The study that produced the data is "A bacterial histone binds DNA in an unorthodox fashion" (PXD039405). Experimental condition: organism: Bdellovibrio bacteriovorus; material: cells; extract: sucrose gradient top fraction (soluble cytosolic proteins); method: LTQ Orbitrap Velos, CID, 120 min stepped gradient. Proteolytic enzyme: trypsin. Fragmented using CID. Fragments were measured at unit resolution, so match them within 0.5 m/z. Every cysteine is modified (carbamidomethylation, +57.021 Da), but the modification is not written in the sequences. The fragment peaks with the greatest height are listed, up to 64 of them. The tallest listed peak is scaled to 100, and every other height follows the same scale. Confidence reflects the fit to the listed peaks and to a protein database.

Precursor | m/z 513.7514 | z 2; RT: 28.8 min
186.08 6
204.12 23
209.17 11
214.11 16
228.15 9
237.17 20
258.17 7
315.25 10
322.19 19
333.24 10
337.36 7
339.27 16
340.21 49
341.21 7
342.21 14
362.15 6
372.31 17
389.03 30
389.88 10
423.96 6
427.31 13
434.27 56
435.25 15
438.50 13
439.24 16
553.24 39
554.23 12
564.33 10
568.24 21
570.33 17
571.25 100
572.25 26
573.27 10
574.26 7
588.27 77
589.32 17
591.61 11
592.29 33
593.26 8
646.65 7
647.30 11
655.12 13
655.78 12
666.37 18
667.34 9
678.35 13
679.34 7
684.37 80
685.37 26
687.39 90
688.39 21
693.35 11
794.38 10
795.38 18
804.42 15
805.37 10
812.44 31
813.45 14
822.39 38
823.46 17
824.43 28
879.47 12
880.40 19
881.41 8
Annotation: {"b2-NH3": 186.08, "y2-NH3": 258.17, "b3-H2O": 322.19, "b3": 340.21, "y3": 372.31, "b4": 439.24, "b5": 568.24, "y5-H2O": 570.33, "y5-NH3": 571.25, "y5-NH3+i": 572.25, "y5": 588.27, "y5+i": 589.32, "y6": 687.39, "y6+i": 688.39, "y7": 824.43, "b8": 880.40, "b8+i": 881.41}
ID: AMHVESPQK (prob. 0.90)
PTMs: none | Elemental formula: C43H71N13O14S | Calculated mass: 1025.4964 Da | Error: -7.9 ppm | Cleavages seen: 6 of 8 | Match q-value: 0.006 | Order taken from the database: A1-M2, P7-Q8